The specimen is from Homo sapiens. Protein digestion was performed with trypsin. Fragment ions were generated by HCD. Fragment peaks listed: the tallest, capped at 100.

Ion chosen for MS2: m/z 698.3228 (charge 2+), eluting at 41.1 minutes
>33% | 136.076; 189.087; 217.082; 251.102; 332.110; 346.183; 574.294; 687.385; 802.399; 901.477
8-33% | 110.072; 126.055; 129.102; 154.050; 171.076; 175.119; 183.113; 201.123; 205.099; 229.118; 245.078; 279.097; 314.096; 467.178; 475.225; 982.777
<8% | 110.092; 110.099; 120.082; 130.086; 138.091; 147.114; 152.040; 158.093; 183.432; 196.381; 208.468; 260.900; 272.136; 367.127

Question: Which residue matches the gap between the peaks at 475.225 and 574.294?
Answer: A residue mass of 99.068, that of valine (V), matches the observed gap of 99.069.

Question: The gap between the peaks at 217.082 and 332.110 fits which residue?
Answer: The gap comes to 115.028. The residue that fits is aspartate (D), residue mass 115.027.

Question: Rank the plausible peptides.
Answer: SEDYVDIVQ[+0.9840]GNR, 0.98

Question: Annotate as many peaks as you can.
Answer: y(1) +R at 175.119; y(3) +GN at 346.183; y(4) +Q[+0.9840] at 475.225; y(5) +V at 574.294; y(6) +I at 687.385; y(7) +D at 802.399; y(8) +V at 901.477; b(2) +SE at 217.082; b(3) +D at 332.110; y(1)-17 at 158.093; y(2)-17 at 272.136; b(3)-18 at 314.096; a(2) at 189.087; int(DI-28) at 201.123; int(DI) at 229.118; int(ED) at 245.078; int(DY-28) at 251.102; int(DY) at 279.097; Y immonium at 136.076

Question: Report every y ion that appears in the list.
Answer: y1, y3, y4, y5, y6, y7 and y8.

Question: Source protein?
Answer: Procollagen-lysine,2-oxoglutarate 5-dioxygenase 2 (PLOD2, O00469), residues 441 to 452.